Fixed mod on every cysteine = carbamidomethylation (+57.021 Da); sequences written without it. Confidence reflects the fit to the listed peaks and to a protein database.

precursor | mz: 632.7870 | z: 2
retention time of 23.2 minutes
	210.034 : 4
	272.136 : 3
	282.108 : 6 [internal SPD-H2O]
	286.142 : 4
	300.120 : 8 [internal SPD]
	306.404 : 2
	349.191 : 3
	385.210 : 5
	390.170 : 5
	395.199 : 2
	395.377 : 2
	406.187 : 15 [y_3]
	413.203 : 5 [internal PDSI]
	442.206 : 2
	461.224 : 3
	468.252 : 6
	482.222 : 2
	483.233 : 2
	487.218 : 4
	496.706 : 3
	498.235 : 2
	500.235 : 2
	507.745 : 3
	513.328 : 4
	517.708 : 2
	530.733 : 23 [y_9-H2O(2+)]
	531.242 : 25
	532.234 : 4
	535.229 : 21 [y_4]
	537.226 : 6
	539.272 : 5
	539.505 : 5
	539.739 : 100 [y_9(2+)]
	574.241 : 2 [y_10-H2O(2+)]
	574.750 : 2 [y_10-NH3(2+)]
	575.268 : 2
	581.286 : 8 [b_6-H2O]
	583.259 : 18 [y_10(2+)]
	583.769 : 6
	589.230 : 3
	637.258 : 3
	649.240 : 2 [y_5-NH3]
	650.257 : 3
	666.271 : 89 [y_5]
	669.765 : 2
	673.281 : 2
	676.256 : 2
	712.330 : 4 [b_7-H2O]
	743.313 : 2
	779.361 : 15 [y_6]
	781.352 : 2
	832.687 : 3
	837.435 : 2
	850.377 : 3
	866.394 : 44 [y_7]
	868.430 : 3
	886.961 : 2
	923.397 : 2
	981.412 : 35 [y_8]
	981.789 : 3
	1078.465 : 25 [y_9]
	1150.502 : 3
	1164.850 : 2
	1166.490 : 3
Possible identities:
#1 VSPDSIMECAR | very strong, 99%
PTMs: only the fixed ones
Chemical formula: C50H85N15O19S2
Intensity explained: 72%
Bonds covered: 8 of 10
Neutral mass: 1263.559 Da

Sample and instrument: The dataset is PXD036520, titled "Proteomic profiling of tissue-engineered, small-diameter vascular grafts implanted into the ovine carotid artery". The sample analysed here came from Ovis aries. Proteolysis: trypsin. Acquisition was done on timsTOF Pro.